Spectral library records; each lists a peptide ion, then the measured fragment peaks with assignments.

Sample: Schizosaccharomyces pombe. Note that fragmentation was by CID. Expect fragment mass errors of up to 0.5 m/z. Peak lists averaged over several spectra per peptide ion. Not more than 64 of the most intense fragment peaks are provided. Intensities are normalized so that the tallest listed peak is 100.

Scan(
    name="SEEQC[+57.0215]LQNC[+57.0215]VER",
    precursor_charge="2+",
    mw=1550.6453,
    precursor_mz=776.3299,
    msms=[(304.30,14.4,"y_2"),(346.20,6.4,"b_3"),(400.10,8.4),(401.20,4.7),(403.30,16.1,"y_3"),(474.10,7.1,"b_4"),(488.50,4.7),(513.20,9.1),(539.90,6.8,"y_8²⁺"),(546.20,5.0,"y_4-NH3"),(563.30,39.0,"y_4"),(594.80,19.3,"y_9-H2O²⁺"),(598.70,4.4),(603.90,22.6,"y_9²⁺"),(616.20,5.2,"b_5-H2O"),(634.30,14.1,"b_5"),(638.40,4.8),(650.20,8.1),(659.40,10.1,"y_5-H2O or y_10-H2O²⁺"),(660.40,6.8),(668.50,15.4,"y_10²⁺"),(677.30,100.0,"y_5"),(678.40,22.4,"y_5 M+1"),(711.20,5.2),(712.10,6.3),(719.60,5.7),(729.30,14.9,"b_6-H2O"),(730.30,11.4),(741.50,8.5),(746.30,5.7),(747.30,25.4,"b_6"),(749.60,8.5),(758.30,35.5),(759.20,33.3),(764.60,13.4),(767.50,36.5,"precursor-H2O²⁺"),(787.40,5.6,"y_6-H2O"),(788.40,14.5,"y_6-NH3"),(789.70,4.6),(805.40,65.0,"y_6"),(806.40,15.8,"y_6 M+1"),(840.30,7.2),(857.50,9.5,"b_7-H2O"),(875.30,27.9,"b_7"),(876.50,7.6),(916.90,4.9),(918.40,39.2,"y_7"),(919.60,13.0,"y_7 M+1"),(954.80,6.8),(971.90,4.7),(972.50,9.0,"b_8-NH3"),(989.50,13.5,"b_8"),(1078.40,48.7,"y_8"),(1079.60,22.1,"y_8 M+1"),(1132.50,5.3,"b_9-NH3"),(1149.40,8.5,"b_9"),(1189.10,6.4),(1206.50,10.5,"y_9"),(1230.60,5.6,"b_10-H2O"),(1248.40,12.9,"b_10"),(1249.60,7.6,"b_10 M+1"),(1360.50,9.0,"b_11-NH3"),(1377.40,15.6,"b_11"),(1378.40,13.1,"b_11 M+1")]
)
Chance of being right: 99%